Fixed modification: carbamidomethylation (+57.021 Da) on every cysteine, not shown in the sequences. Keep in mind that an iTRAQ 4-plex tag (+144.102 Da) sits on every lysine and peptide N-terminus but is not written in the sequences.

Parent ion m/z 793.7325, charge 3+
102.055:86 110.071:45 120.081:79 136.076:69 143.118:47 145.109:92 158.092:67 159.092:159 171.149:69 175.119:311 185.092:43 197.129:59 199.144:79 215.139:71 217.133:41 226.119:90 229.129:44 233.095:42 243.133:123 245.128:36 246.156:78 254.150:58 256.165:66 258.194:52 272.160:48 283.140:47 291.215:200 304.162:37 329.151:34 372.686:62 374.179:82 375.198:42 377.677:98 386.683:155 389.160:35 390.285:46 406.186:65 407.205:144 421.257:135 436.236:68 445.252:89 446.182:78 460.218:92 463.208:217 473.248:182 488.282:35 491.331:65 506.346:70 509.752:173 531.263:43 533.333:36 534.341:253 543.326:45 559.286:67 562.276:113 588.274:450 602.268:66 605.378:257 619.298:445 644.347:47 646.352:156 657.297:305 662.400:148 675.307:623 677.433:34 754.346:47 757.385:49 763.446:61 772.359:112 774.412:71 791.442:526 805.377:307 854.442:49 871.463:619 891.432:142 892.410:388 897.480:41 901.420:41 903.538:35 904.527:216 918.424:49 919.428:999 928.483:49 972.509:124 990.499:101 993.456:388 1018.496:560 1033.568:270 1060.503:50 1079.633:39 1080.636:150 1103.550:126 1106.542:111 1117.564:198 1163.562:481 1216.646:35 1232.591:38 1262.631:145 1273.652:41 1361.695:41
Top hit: DNVDSPFVVVGITSWGVGCAR
Confidence: very high
Modifications: only the fixed ones
Molecular formula: C102[13C]3H163N28[15N]O32S
Calculated mass: 2378.1811 Da
Bond coverage: 19 of 20
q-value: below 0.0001
Protein's organism: Mus musculus
Measured neutral mass: 2378.176 Da
Annotated peaks: 175.119 is y1 +R, 246.156 is y2 +A, 406.186 is y3 +C, 463.208 is y4 +G, 562.276 is y5 +V, 619.298 is y6 +G, 805.377 is y7 +W, 892.410 is y8 +S, 993.456 is y9 +T, 1106.542 is y10 +I, 1163.562 is y11 +G, 1262.631 is y12 +V, 1361.695 is y13 +V, 374.179 is b2 +DN, 473.248 is b3 +V, 588.274 is b4 +D, 675.307 is b5 +S, 772.359 is b6 +P, 919.428 is b7 +F, 1018.496 is b8 +V, 1117.564 is b9 +V, 1273.652 is b11 +VG, 158.092 is y1-NH3, 229.129 is y2-NH3, 389.160 is y3-NH3, 446.182 is y4-NH3, 602.268 is y6-NH3, 657.297 is b5-H2O, 754.346 is b6-H2O, 901.420 is b7-H2O, 445.252 is a3, 891.432 is a7, 990.499 is a8, 171.149 is VV-CO internal, 185.092 is SP internal, 197.129 is IT-H2O internal, 199.144 is VV internal, 215.139 is IT internal, 217.133 is PF-CO internal, 245.128 is PF internal, 254.150 is GIT-H2O internal, 256.165 is VVG internal, 272.160 is GIT internal, 120.081 is Imm-F, 159.092 is Imm-W, 145.109 is tag ion

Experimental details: Species of origin: Mus musculus. Recorded for this sample: material: sperm; itraq mix: Cmtm4 knockout and wild type. Proteolysis: trypsin. Tandem mass spectra were obtained on Q Exactive.